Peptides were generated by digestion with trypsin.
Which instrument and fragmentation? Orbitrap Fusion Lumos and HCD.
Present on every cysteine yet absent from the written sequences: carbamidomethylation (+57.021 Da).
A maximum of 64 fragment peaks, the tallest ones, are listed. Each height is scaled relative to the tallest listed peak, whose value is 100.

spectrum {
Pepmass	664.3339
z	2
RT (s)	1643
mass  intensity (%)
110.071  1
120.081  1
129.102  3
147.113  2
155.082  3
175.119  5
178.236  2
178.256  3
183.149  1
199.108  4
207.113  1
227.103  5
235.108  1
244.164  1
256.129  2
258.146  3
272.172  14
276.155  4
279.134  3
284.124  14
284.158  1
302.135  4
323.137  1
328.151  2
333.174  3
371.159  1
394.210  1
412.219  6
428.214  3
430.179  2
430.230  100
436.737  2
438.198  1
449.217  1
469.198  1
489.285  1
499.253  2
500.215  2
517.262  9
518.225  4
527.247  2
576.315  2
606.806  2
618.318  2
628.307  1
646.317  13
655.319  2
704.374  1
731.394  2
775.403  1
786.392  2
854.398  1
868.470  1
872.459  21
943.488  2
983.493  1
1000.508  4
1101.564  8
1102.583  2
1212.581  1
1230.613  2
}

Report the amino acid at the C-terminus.
It is arginine (R).

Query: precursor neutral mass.
Evaluating 2 × (m/z − 1.00728) gives 1326.653 Da.

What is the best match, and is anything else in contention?
PETGAPAQATGATR, very strong, 99%

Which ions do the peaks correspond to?
872.459 -> y9, 1101.564 -> y12, 175.119 -> y1, 227.103 -> b2, 199.108 -> a2, 1000.508 -> y11, 428.214 -> y9-NH3 2+, 328.151 -> b3, 436.737 -> y9 2+, 655.319 -> parent-H2O 2+, 1230.613 -> y13, 606.806 -> y13-H2O 2+, 576.315 -> y6, 943.488 -> y10, 983.493 -> y11-NH3, 704.374 -> y7, 438.198 -> b5-H2O, 1212.581 -> y13-H2O, 775.403 -> y8

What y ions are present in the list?
y1, y6, y7, y8, y9, y10, y11, y12 and y13.

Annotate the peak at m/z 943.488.
The m/z 943.488 peak is y10, meaning the last 10 residues (APAQATGATR), charge 1+.

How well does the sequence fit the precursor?
That is an error of +0.3 ppm, since the calculated m/z is 664.3337.